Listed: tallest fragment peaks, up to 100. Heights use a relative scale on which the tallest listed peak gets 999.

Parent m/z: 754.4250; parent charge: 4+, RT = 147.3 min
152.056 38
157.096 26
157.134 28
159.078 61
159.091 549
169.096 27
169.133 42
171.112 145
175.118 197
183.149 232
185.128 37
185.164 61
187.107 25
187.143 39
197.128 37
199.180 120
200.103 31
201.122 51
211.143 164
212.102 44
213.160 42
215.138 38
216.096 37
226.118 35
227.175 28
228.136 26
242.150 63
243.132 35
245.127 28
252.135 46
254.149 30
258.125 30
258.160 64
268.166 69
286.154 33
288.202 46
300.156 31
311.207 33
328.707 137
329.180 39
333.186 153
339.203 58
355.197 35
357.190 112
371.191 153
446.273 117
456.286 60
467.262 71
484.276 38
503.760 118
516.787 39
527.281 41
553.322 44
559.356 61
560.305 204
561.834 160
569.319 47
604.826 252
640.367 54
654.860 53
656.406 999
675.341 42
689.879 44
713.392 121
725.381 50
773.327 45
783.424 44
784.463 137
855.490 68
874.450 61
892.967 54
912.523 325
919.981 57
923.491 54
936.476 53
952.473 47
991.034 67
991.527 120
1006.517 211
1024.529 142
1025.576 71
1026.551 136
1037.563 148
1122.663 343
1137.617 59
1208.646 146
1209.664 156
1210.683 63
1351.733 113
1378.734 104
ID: IGAELGVDPATLAVAWVAASPLGAQPIISAR
Conf.: 99%
PTMs: none
Theoretical neutral mass: 3013.6601 Da
Precursor error: +3.6 ppm
Bonds covered: 19 of 30
Peak assignments: 175.118: y1 | 333.186: y3 | 446.273: y4 | 559.356: y5 | 656.406: y6 | 328.707: y6++ | 784.463: y7 | 855.490: y8 | 912.523: y9 | 1122.663: y11 | 561.834: y11++ | 171.112: b2 | 242.150: b3 | 371.191: b4 | 484.276: b5 | 640.367: b7 | 923.491: b10 | 1024.529: b11 | 1137.617: b12 | 1208.646: b13 | 1378.734: b15 | 553.322: y11-NH3++ | 1006.517: b11-H2O | 157.096: internal-GV | 157.134: internal-LA-CO | 159.078: internal-AS | 169.096: internal-PA | 183.149: internal-PL-CO | 185.128: internal-LA | 187.143: internal-TL-CO | 197.128: internal-TL-H2O | 199.180: internal-II-CO | 200.103: internal-AQ | 201.122: internal-IS | 211.143: internal-PL | 215.138: internal-TL | 226.118: internal-QP | 227.175: internal-II | 243.132: internal-EL | 258.125: internal-AW | 258.160: internal-WV-CO | 268.166: internal-PLG | 286.154: internal-WV | 300.156: internal-ELG | 329.180: internal-VAAS | 339.203: internal-QPI | 355.197: internal-SPLG | 357.190: internal-VAW | 467.262: internal-PLGAQ | 159.091: imm. W

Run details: Species in the dataset: Alteromonas macleodii and Ruegeria pomeroyi DSS-3. Experimental condition: strain: DSS-3; material: cells; medium: glucose + acetate. Digested with trypsin. Mass spectrometer used: Orbitrap Fusion.